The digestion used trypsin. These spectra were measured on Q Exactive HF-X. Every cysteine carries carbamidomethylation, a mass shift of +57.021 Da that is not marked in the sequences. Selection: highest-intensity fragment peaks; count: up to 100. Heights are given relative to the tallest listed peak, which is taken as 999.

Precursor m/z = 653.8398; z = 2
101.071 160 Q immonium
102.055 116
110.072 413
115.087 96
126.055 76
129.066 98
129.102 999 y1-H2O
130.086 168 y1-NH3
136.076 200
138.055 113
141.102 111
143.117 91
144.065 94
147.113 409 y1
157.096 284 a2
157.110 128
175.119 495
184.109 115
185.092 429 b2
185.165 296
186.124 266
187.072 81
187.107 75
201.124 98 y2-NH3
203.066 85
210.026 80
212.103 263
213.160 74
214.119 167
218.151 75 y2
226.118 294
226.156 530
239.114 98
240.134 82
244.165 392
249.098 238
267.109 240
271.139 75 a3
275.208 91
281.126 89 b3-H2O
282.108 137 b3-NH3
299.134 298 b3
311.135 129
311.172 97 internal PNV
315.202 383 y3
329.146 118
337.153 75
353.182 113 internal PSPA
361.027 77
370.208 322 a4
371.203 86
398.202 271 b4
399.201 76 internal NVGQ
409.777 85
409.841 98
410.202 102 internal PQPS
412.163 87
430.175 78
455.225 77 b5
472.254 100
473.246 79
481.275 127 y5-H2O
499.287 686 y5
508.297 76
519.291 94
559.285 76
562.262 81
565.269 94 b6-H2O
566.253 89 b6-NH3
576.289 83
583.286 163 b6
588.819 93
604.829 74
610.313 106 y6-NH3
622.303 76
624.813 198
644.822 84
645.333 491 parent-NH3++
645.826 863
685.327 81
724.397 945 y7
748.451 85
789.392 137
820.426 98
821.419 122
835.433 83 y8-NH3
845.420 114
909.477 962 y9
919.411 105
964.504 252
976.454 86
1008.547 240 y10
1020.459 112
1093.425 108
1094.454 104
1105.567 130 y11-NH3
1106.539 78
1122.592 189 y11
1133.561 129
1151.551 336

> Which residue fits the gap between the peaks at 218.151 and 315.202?
Gap: 97.051 | Match: proline (P) | Residue mass: 97.053

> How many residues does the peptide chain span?
The peptide has 13 residues.

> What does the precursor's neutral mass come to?
Computed: 1305.665 Da. Method: (m/z − 1.00728) × 2.

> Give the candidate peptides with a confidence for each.
SPNVGQPQPSPAK
Match probability: 0.99

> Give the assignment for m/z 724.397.
m/z 724.397 is identified as y7, representing the last 7 residues (PQPSPAK), charge 1+.

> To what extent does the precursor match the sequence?
The theoretical value, m/z 653.8411, yields a relative error of -2.0 ppm.

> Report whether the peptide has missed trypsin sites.
None.

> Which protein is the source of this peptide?
C2 domain-containing protein (DPMN_030489, A0A9D4M0X9, Dreissena polymorpha), residues 176 to 188.